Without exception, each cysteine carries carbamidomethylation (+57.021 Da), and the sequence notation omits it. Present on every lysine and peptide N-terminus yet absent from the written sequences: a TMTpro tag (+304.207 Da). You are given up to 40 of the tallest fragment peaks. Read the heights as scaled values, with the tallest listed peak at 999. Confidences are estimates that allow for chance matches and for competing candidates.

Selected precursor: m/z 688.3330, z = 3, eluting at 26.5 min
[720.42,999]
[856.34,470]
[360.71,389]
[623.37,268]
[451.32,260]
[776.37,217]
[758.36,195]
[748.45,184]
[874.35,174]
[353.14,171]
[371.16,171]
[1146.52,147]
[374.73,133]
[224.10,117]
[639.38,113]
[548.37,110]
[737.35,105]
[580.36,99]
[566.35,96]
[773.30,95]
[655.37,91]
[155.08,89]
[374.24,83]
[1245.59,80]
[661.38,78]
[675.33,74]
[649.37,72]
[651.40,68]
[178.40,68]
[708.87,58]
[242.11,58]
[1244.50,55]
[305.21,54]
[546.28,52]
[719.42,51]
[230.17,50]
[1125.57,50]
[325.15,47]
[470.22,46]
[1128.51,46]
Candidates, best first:
#1 S(+79.97)GDETPGSEVPGDK (0.99)
Calculated mass: 2061.9753 Da
Error: +0.9 ppm
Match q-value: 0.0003
Source protein: Heterogeneous nuclear ribonucleoprotein U-like protein 2 (HNRNPUL2, Q1KMD3)
Residues: 161-174
Observed mass: 2061.977 Da
Annotated peaks:
[720.42,999] = y4
[856.34,470] = b5-H2O
[360.71,389] = y4++
[623.37,268] = y3
[451.32,260] = y1
[776.37,217] = b5-H3PO4
[758.36,195] = unassigned
[748.45,184] = unassigned
[874.35,174] = b5
[353.14,171] = unassigned
[371.16,171] = internal PGSE
[1146.52,147] = b9-H3PO4
[374.73,133] = unassigned
[224.10,117] = internal PGS-H2O
[639.38,113] = unassigned
[548.37,110] = unassigned
[737.35,105] = unassigned
[580.36,99] = unassigned
[566.35,96] = y2
[773.30,95] = b4
[655.37,91] = unassigned
[155.08,89] = internal PG
[374.24,83] = unassigned
[1245.59,80] = b10-H3PO4
[661.38,78] = unassigned
[675.33,74] = b4-H3PO4
[649.37,72] = unassigned
[651.40,68] = unassigned
[178.40,68] = unassigned
[708.87,58] = unassigned
[242.11,58] = internal PGS
[1244.50,55] = b9
[305.21,54] = cleaved tag
[546.28,52] = b3-H3PO4
[719.42,51] = unassigned
[230.17,50] = unassigned
[1125.57,50] = unassigned
[325.15,47] = unassigned
[470.22,46] = internal PGSEV
[1128.51,46] = unassigned

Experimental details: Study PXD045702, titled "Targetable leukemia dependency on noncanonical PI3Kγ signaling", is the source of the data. The specimen is from Homo sapiens. Enzyme: trypsin. Note that the data were acquired on Orbitrap Fusion Lumos with HCD fragmentation.